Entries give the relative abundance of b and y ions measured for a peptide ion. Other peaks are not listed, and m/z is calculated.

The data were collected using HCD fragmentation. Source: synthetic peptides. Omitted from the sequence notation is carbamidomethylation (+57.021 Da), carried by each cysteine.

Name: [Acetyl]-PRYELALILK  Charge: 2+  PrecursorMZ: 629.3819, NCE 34
147.113: 40 "y(1)"
260.197: 49 "y(2)"
296.172: 3 "b(2)"
351.184: 2 "b(5)(2+)"
373.281: 10 "y(3)"
386.703: 9 "b(6)(2+)"
443.245: 5 "b(7)(2+)"
486.365: 3 "y(4)"
499.787: 1 "b(8)(2+)"
557.402: 1 "y(5)"
588.278: 7 "b(4)"
670.486: 2 "y(6)"
701.362: 11 "b(5)"
772.399: 52 "b(6)"
799.529: 1 "y(7)"
885.483: 100 "b(7)"
962.592: 2 "y(8)"
998.567: 64 "b(8)"
1111.651: 18 "b(9)"

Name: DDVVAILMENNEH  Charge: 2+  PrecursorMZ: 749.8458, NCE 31
156.077: 46 "y(1)"
231.061: 22 "b(2)"
285.119: 6 "y(2)"
330.130: 100 "b(3)"
399.162: 12 "y(3)"
429.198: 48 "b(4)"
500.235: 62 "b(5)"
513.205: 23 "y(4)"
613.319: 22 "b(6)"
642.248: 27 "y(5)"
726.403: 5 "b(7)"
773.288: 58 "y(6)"
857.444: 2 "b(8)"
886.372: 69 "y(7)"
999.456: 33 "y(8)"
1070.494: 46 "y(9)"
1169.562: 13 "y(10)"

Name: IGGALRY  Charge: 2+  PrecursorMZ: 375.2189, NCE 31
171.113: 6 "b(2)"
228.134: 1 "b(3)"
299.171: 3 "b(4)"
338.182: 2 "y(2)"
451.266: 3 "y(3)"
522.303: 3 "y(4)"
579.325: 20 "y(5)"
636.346: 100 "y(6)"

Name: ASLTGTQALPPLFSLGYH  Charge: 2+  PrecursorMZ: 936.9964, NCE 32
156.077: 9 "y(1)"
159.076: 2 "b(2)"
272.160: 2 "b(3)"
319.140: 3 "y(2)"
373.208: 6 "b(4)"
376.162: 7 "y(3)"
430.230: 1 "b(5)"
489.246: 5 "y(4)"
515.771: 2 "y(9)(2+)"
531.277: 2 "b(6)"
572.313: 4 "y(10)(2+)"
576.278: 11 "y(5)"
659.336: 3 "b(7)"
723.346: 7 "y(6)"
730.373: 8 "b(8)"
836.430: 3 "y(7)"
843.457: 3 "b(9)"
933.483: 10 "y(8)"
1030.536: 100 "y(9)"
1143.620: 10 "y(10)"
1214.657: 6 "y(11)"
1342.715: 1 "y(12)"
1443.763: 1 "y(13)"
1500.785: 2 "y(14)"

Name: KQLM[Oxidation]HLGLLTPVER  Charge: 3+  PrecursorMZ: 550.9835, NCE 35
175.119: 25 "y(1)"
250.645: 26 "y(4)(2+)"
257.161: 2 "b(2)"
259.144: 1 "b(4)(2+)"
301.169: 6 "y(5)(2+)"
304.162: 4 "y(2)"
327.673: 19 "b(5)(2+)"
384.215: 8 "b(6)(2+)"
403.230: 9 "y(3)"
412.726: 38 "b(7)(2+)"
469.268: 25 "b(8)(2+)"
500.283: 100 "y(4)"
517.280: 4 "b(4)"
525.810: 5 "b(9)(2+)"
567.835: 8 "y(10)(2+)"
576.334: 2 "b(10)(2+)"
601.330: 62 "y(5)"
641.353: 3 "y(11)(2+)"
654.339: 31 "b(5)"
697.895: 5 "y(12)(2+)"
714.414: 44 "y(6)"
761.924: 2 "y(13)(2+)"
767.423: 3 "b(6)"
824.445: 7 "b(7)"
827.499: 14 "y(7)"
884.520: 69 "y(8)"
937.529: 7 "b(8)"
997.604: 11 "y(9)"
1134.663: 3 "y(10)"

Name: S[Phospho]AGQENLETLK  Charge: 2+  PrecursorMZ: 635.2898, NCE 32
147.113: 75 "y(1)"
260.197: 18 "y(2)"
361.245: 39 "y(3)"
487.761: 18 "y(8)(2+)"
490.287: 39 "y(4)"
603.371: 24 "y(5)"
717.414: 51 "y(6)"
846.457: 65 "y(7)"
974.515: 100 "y(8)"
1031.537: 31 "y(9)"
1102.574: 10 "y(10)"
1123.467: 16 "b(10)"

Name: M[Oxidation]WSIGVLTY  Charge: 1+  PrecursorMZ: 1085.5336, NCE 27
283.129: 10 "y(2)"
334.122: 100 "b(2)"
396.213: 9 "y(3)"
421.154: 40 "b(3)"
495.281: 1 "y(4)"
534.238: 11 "b(4)"
552.303: 5 "y(5)"
591.260: 38 "b(5)"
665.387: 17 "y(6)"
690.328: 63 "b(6)"
752.419: 8 "y(7)"
803.412: 30 "b(7)"
904.460: 16 "b(8)"
938.498: 1 "y(8)"